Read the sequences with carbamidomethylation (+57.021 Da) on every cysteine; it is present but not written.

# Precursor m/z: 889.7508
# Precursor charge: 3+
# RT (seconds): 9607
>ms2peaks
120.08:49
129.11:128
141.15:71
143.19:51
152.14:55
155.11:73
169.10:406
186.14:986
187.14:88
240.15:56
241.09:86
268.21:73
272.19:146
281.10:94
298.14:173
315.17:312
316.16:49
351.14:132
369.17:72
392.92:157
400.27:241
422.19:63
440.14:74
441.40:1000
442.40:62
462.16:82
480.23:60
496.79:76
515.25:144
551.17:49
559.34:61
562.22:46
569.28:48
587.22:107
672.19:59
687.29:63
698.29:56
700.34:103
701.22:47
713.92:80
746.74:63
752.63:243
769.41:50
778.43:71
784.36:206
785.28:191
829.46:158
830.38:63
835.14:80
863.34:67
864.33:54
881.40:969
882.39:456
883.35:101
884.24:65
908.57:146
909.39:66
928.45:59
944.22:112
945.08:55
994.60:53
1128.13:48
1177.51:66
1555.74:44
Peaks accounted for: y2 at 272.19, y3 at 400.27, y4 at 515.25, y6 at 687.29, y7 at 784.36, y7++ at 392.92, y8 at 881.40, y8++ at 441.40, b2 at 186.14, b3 at 315.17, b15++ at 829.46, y8-H2O at 863.34, y14-H3PO4 at 1555.74, y14-H3PO4++ at 778.43, y15-H3PO4++ at 835.14, y16-H3PO4++ at 908.57, y17-H3PO4++ at 944.22, y18-H3PO4++ at 994.60, y21-H3PO4++ at 1128.13, b2-NH3 at 169.10, b3-NH3 at 298.14, y21-H3PO4+++ or y20+++ at 752.63, imm. F at 120.08, y8 iso1 at 882.39
Proposed peptide: GQEPGLTAFLEVS[Phospho]FTEPPGDDKPR
Chance of being right: 0.50
Alternative assignments: GQEPGLTAFLEVSFT[Phospho]EPPGDDKPR - 0.40
Measured neutral mass: 2666.231 Da

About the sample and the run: Digestion was done with trypsin. Which fragmentation method? HCD. MS2 resolution: low (0.5 m/z tolerance).